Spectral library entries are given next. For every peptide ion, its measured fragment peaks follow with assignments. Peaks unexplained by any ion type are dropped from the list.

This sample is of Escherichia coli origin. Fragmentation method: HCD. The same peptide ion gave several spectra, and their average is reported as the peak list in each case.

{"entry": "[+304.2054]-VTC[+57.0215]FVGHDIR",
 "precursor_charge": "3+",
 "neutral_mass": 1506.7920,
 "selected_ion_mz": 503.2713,
 "peaks": [[110.072, 350, "imm. H"], [133.044, 414, "imm. C(cam)"], [158.094, 62, "y1-17"], [167.094, 71, "internal GH-28"], [175.120, 370, "y1"], [195.089, 138, "internal GH"], [253.095, 77, "internal HD"], [270.650, 110, "y4^2+"], [288.205, 1000, "y2"], [299.161, 76, "y5^2+"], [305.211, 258, "tag ion"], [310.116, 147, "internal GHD"], [376.287, 78, "a1"], [403.232, 102, "y3"], [404.280, 513, "b1"], [487.318, 232, "b2-18"], [505.329, 168, "b2"], [540.292, 71, "y4"], [597.314, 486, "y5"], [637.367, 73, "a3"], [665.361, 212, "b3"], [696.384, 221, "y6"], [784.435, 69, "a4"], [812.431, 84, "b4"], [843.452, 115, "y7"]]}
Confidence: 0.99

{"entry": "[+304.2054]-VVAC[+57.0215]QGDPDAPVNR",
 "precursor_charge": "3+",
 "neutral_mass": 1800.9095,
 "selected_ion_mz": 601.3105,
 "peaks": [[101.072, 162, "imm. Q"], [133.044, 456, "imm. C(cam)"], [158.093, 136, "y1-17"], [175.120, 639, "y1"], [185.093, 119, "internal DP-28"], [213.089, 305, "internal DP"], [232.077, 104, "internal AC[+57.0215]"], [272.138, 99, "y2-17"], [284.126, 124, "internal PDA"], [289.098, 125, "internal C[+57.0215]Q"], [289.164, 57, "y2"], [301.118, 77, "internal QGD"], [305.211, 210, "tag ion"], [376.285, 149, "a1"], [384.706, 150, "y7^2+"], [388.232, 63, "y3"], [404.281, 1000, "b1"], [468.261, 102, "y4-17"], [475.355, 66, "a2"], [485.287, 401, "y4"], [503.350, 597, "b2"], [539.299, 76, "y5-17"], [556.325, 895, "y5"], [574.388, 420, "b3"], [671.352, 235, "y6"], [734.424, 63, "b4"], [768.404, 764, "y7"], [940.454, 78, "y9"], [1034.530, 91, "b7"]]}
Confidence: 0.99

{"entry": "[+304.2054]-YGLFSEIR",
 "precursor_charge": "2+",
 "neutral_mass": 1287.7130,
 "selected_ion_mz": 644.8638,
 "peaks": [[102.056, 226, "imm. E"], [136.077, 1000, "imm. Y"], [158.094, 167, "y1-17"], [175.120, 957, "y1"], [271.178, 119, "y2-17"], [288.205, 457, "y2"], [305.211, 408, "tag ion"], [440.283, 302, "a1"], [468.279, 134, "b1"], [525.300, 119, "b2"], [821.457, 189, "y7"]]}
Confidence: 0.99

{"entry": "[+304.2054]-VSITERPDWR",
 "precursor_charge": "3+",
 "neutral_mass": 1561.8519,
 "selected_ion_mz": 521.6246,
 "peaks": [[102.056, 37, "imm. E"], [158.093, 49, "y1-17"], [159.092, 95, "imm. W"], [175.120, 260, "y1"], [305.210, 109, "tag ion"], [344.173, 73, "y2-17"], [361.199, 1000, "y2"], [404.280, 175, "b1"], [473.302, 71, "b2-18"], [491.312, 116, "b2"], [495.799, 33, "b6^2+"], [573.280, 76, "y4"], [601.839, 210, "b8^2+"], [942.446, 41, "y7-17"]]}
Confidence: 0.99